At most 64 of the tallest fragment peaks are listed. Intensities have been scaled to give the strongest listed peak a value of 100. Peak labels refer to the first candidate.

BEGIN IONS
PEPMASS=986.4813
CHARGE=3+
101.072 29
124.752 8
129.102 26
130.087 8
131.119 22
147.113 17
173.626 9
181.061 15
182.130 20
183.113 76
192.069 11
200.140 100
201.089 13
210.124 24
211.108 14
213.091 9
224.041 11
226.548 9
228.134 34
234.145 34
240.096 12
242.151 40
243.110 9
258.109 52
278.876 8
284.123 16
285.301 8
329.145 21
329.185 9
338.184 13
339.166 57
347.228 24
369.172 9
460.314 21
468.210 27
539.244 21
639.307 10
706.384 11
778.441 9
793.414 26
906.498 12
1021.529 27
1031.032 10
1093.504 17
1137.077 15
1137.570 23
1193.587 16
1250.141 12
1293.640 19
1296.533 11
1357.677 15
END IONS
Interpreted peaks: [(147.113, "y1 +K"), (234.145, "y2 +S"), (347.228, "y3 +L"), (460.314, "y4 +I"), (706.384, "y6 +MD"), (793.414, "y7 +S"), (906.498, "y8 +I"), (1021.529, "y9 +D"), (1293.640, "y12 +SGQ"), (1031.032, "y19++"), (1137.077, "y21++ +PD"), (228.134, "b2 +QV"), (129.102, "y1-H2O"), (130.087, "y1-NH3"), (210.124, "b2-H2O"), (211.108, "b2-NH3"), (338.184, "b3-H2O"), (339.166, "b3-NH3"), (468.210, "b4-NH3"), (539.244, "b5-NH3"), (1093.504, "b10-NH3"), (101.072, "a1"), (200.140, "a2"), (201.089, "internal-EA"), (240.096, "internal-QE-H2O"), (258.109, "internal-QE"), (329.145, "internal-QEA"), (1137.570, "y21++ isotope")]
Proposed peptide: QVQEAEPDGRPNVMISGQDISMDILSK, probability 0.45 or QVQEAEPDGRPNVMISGQDISMDLLSK, probability 0.45

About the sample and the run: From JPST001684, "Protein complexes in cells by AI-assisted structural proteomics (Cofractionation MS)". Derived from Bacillus subtilis subsp. subtilis str. 168. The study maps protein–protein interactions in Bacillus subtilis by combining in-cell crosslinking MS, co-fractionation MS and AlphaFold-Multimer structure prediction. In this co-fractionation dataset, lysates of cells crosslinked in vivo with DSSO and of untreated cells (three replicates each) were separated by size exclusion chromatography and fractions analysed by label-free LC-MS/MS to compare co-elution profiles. Experimental condition: strain: 168. The peptides come from proteins digested with trypsin. MS/MS acquired on Q Exactive.